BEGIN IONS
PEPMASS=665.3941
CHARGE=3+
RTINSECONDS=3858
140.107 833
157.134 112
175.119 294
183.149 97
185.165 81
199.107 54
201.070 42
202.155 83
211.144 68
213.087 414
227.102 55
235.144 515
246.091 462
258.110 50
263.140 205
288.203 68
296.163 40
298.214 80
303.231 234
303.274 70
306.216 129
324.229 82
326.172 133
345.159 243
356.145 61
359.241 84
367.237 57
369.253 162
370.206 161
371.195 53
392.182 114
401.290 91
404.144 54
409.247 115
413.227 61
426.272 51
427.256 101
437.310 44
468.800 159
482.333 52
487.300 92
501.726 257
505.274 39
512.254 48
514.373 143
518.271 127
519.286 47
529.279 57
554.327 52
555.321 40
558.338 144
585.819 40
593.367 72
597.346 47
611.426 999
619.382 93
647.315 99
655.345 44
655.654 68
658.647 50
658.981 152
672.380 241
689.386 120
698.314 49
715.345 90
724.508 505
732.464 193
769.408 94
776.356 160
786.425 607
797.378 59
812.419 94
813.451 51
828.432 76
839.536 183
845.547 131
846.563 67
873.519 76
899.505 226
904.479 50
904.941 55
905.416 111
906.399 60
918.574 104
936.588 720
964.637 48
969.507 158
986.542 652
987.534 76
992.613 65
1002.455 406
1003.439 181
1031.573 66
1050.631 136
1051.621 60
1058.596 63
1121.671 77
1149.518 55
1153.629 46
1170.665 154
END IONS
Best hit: YVELK(+56.03)K(+56.03)ANPDLPILIR, 90%
Modifications: propionylation on K5 and propionylation on K6
Calculated monoisotopic mass: 1993.1612 Da
Explained intensity: 37%
Cleavages seen: 14 of 15
Precursor neutral mass: 1993.160 Da
Fragment ions: {"y(5)": 611.426, "y(8)": 936.588, "a(2)": 235.144, "y(6)": 724.508, "y(1)": 175.119, "b(2)": 263.140, "y(7)": 839.536, "internal-K(+56.03)AN": 370.206, "y(8)²⁺": 468.800, "y(4)": 514.373, "y(9)": 1050.631, "internal-PDL": 326.172, "y(5)²⁺": 306.216, "b(5)": 689.386, "internal-ELK(+56.03)-H2O": 409.247, "b(3)": 392.182, "y(8)-H2O": 918.574, "internal-ELK(+56.03)": 427.256, "y(3)": 401.290, "internal-LPI": 324.229, "y(10)": 1121.671, "b(6)": 873.519, "y(2)": 288.203, "b(8)": 1058.596, "internal-K(+56.03)K(+56.03)AN": 554.327, "internal-LK(+56.03)K(+56.03)": 482.333, "internal-LPIL": 437.310, "b(4)": 505.274}

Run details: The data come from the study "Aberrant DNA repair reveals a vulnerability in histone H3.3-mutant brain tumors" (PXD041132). Biological source: Homo sapiens. Digestion protease: trypsin. The mass spectrometer used was Q Exactive HF, with HCD as the fragmentation method.